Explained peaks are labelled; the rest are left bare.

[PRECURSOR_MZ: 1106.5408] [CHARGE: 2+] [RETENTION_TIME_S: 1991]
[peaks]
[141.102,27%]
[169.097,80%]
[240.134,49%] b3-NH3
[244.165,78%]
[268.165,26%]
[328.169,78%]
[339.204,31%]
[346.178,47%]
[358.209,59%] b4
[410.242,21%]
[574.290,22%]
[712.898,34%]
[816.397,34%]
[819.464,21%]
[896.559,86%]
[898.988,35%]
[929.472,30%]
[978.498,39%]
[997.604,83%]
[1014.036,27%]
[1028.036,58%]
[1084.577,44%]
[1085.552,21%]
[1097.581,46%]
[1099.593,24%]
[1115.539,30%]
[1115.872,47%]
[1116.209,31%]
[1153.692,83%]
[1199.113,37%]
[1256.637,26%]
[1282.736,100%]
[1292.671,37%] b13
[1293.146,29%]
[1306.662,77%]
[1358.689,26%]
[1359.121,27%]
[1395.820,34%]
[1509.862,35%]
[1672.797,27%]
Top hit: AKGTVNGFAEAVFDSGADAAASR
Confidence: 60%
Next best: none of these [40%]
Observed mass: 2211.067 Da
Likely co-fragmented peptide: MTLIDQNIEGVTPSKLINPK, 2+, precursor 1106.11. Ions: 244.165 = y2, 346.178 = b3, 574.290 = b5, 816.397 = b7, 896.559 = y8, 929.472 = b8, 997.604 = y9, 1115.539 = b10, 1153.692 = y11, 1282.736 = y12, 1395.820 = y13, 1509.862 = y14

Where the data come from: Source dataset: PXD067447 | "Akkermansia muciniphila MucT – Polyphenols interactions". Sample from Akkermansia muciniphila ATCC BAA-835. Recorded for this sample: strain: MucT (ATCC BAA-835); material: cells; medium: basal medium; treatment: vehicle control; time: 21 h. The protease here was trypsin. Spectra were recorded on Orbitrap Exploris 480 using HCD fragmentation.